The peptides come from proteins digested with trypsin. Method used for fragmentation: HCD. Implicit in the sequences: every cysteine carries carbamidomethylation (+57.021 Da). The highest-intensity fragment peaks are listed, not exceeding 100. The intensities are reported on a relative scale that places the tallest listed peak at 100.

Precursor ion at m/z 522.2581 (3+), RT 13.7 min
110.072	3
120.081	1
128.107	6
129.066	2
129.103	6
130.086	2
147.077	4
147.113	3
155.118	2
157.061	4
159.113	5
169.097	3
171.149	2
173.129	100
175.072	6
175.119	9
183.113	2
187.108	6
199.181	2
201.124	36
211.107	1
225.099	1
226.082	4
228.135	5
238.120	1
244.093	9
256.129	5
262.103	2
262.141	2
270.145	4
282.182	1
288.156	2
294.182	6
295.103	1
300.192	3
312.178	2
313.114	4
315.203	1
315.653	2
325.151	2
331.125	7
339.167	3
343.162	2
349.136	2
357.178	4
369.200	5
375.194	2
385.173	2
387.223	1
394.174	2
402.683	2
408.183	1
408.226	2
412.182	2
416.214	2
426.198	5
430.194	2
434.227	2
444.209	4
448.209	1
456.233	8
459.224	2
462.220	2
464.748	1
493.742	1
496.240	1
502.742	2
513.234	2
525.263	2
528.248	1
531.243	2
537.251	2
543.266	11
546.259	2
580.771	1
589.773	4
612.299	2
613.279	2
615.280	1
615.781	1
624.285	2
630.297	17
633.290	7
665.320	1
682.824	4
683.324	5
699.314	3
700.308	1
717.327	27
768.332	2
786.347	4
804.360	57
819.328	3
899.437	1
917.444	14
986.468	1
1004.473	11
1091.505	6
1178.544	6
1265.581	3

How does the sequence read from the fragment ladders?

Precursor m/z 522.2581, charge 3+, neutral mass 1563.752 Da.

y ladder as read from the C-terminus, with water plus a proton (19.018) as the base:
y1 175.119: +156.101 = R
y2 312.178: +137.059 = H
y3 369.200: +57.022 = G
y4 456.233: +87.033 = S
y5 543.266: +87.033 = S
y6 630.297: +87.031 = S
y7 717.327: +87.030 = S
y8 804.360: +87.033 = S
y9 917.444: +113.084 = L/I
y10 1004.473: +87.029 = S
y11 1091.505: +87.032 = S
y12 1178.544: +87.039 = S
y13 1265.581: +87.037 = S
MH+ - last y ion: 299.18 = a mass that would fit L/I + W

b series, read from the N-terminus, starting from a proton (1.007):
b2 201.124: +200.117 = a mass that would fit L/I + S, or T + V
b3 300.192: +99.068 = V
b4 387.223: +87.031 = S

That gives <gap 200.117>VSSSSLSSSSSGHR; these steps do not settle the rest. Read L as L or I.

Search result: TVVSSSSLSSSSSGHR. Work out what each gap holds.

The gap of 200.117 is TV, calculated 200.116.
Peptide mass: 1563.749 Da (calculated).

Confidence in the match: 0.99
Fragment annotation: 110.072 (H immonium), 147.077 (int. SS-CO), 157.061 (int. SS-H2O), 159.113 (int. VS-CO), 169.097 (int. VS-H2O), 173.129 (a2), 175.072 (int. SS), 175.119 (y1), 183.113 (b2-H2O), 187.108 (int. VS), 201.124 (b2), 244.093 (int. SSS-H2O), 262.103 (int. SSS), 270.145 (int. SSL-H2O), 282.182 (b3-H2O), 288.156 (int. SSL), 300.192 (b3), 312.178 (y2), 315.653 (y6++), 349.136 (int. SSSS), 369.200 (y3), 387.223 (b4), 394.174 (y8-NH3++), 402.683 (y8++), 456.233 (y4), 459.224 (y9++), 502.742 (y10++), 537.251 (y11-H2O++), 543.266 (y5), 546.259 (y11++), 580.771 (y12-H2O++), 589.773 (y12++), 624.285 (y13-H2O++), 630.297 (y6), 633.290 (y13++), 682.824 (y14++), 683.324 (y14++ iso1), 699.314 (y7-H2O), 700.308 (y7-NH3), 717.327 (y7), 786.347 (y8-H2O), 804.360 (y8), 899.437 (y9-H2O), 917.444 (y9), 986.468 (y10-H2O), 1004.473 (y10), 1091.505 (y11), 1178.544 (y12), 1265.581 (y13)